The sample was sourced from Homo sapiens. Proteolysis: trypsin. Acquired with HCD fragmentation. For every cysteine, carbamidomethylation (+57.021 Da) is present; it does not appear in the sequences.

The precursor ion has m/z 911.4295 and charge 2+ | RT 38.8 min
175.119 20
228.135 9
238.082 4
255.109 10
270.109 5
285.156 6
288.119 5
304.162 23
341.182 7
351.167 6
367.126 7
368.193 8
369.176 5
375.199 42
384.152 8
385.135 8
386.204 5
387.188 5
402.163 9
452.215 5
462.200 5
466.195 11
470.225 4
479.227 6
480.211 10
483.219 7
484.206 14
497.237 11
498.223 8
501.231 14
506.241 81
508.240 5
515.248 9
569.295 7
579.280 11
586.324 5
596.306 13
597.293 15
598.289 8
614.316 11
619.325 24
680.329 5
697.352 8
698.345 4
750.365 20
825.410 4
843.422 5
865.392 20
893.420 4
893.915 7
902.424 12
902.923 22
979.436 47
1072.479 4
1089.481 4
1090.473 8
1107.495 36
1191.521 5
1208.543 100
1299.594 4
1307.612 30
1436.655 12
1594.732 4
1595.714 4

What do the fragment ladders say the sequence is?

Precursor (2+) at m/z 911.4295: neutral mass 1820.844 Da.

y ladder as read from the C-terminus, with water plus a proton (19.018) as the base:
y1 175.119: +156.101 = R
y2 304.162: +129.043 = E
y3 375.199: +71.037 = A
y4 506.241: +131.042 = M
y5 619.325: +113.084 = L/I
y6 750.365: +131.040 = M
y7 865.392: +115.027 = D
y8 979.436: +114.044 = N
y9 1107.495: +128.059 = Q
y10 1208.543: +101.048 = T
y11 1307.612: +99.069 = V
y12 1436.655: +129.043 = E
y14 1594.732: +158.077 = a gap, perhaps A + S, or G + T
MH+ minus the last y ion: 227.12 = a gap, perhaps A + R, or L/I + N, or Q + V

b-ion ladder, read starting at the N-terminus, from a single proton (1.007):
b2 228.135: +227.128 = a gap, perhaps A + R, or L/I + N, or Q + V
b3 285.156: +57.021 = G
b4 386.204: +101.048 = T
b5 515.248: +129.044 = E
b6 614.316: +99.068 = V
b8 843.422: +229.106 = a gap, perhaps Q + T

Reading, N- to C-terminus: <gap 227.128>GTEVTQNDMLMAER (unresolved stretches are given as masses). Each L may be isoleucine.

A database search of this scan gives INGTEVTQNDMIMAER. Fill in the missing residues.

227.128 = IN (calculated 227.127)
The peptide's calculated mass is 1820.840 Da.

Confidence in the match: near certain
Peak annotations:
175.119 y1
228.135 b2
270.109 int. GTE-H2O
285.156 b3
288.119 int. GTE
304.162 y2
368.193 b4-H2O
369.176 b4-NH3
375.199 y3
386.204 b4
387.188 int. GTEV
402.163 int. NGTE
497.237 b5-H2O
498.223 b5-NH3
506.241 y4
515.248 b5
586.324 a6
596.306 b6-H2O
597.293 b6-NH3
614.316 b6
619.325 y5
697.352 b7-H2O
750.365 y6
825.410 b8-H2O
843.422 b8
865.392 y7
902.424 prec-H2O(2+)
902.923 prec-NH3(2+)
979.436 y8
1089.481 y9-H2O
1090.473 y9-NH3
1107.495 y9
1191.521 y10-NH3
1208.543 y10
1299.594 b12-NH3
1307.612 y11
1436.655 y12
1594.732 y14